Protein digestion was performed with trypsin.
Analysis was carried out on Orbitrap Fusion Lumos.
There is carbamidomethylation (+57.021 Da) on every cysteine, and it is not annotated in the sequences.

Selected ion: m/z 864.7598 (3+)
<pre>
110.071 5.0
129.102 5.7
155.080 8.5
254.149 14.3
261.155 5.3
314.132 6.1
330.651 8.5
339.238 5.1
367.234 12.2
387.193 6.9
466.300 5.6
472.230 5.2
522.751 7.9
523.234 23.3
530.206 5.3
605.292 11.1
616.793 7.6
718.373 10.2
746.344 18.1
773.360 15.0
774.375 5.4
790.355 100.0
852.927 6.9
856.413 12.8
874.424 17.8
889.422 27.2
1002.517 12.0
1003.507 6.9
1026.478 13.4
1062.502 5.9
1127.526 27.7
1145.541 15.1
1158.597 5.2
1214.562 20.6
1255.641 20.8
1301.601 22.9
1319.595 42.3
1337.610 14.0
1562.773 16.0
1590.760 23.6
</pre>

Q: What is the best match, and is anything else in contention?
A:
1. HRNDHLTSTTSSPGVIVPESSENK [99%]

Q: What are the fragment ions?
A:
  261.155 y(2)
  790.355 y(7)
  889.422 y(8)
  1002.517 y(9)
  1158.597 y(11)
  1255.641 y(12)
  523.234 b(4)
  330.651 b(5)(2+)
  387.193 b(6)(2+)
  874.424 b(7)
  1062.502 b(9)
  1337.610 b(12)
  746.344 b(14)(2+)
  1590.760 b(15)
  129.102 y(1)-H2O
  856.413 b(7)-H2O
  472.230 b(8)-H2O(2+)
  522.751 b(9)-H2O(2+)
  1145.541 b(10)-H2O
  616.793 b(11)-H2O(2+)
  1319.595 b(12)-H2O
  1214.562 b(23)-H2O(2+)
  155.080 internal PG
  254.149 internal PGV
  314.132 internal PES
  367.234 internal PGVI
  466.300 internal PGVIV
  530.206 internal PESSE
  110.071 immonium H

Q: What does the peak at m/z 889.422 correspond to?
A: m/z: 889.422 | Ion: y(8) | Description: the last 8 residues (VPESSENK), charge 1+

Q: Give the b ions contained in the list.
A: b4, b5, b6, b7, b9, b12, b14 and b15.

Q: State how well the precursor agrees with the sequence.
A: Expected m/z 864.7598; deviation 0.0 ppm.

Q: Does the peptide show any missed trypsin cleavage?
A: After R2; 1 in total.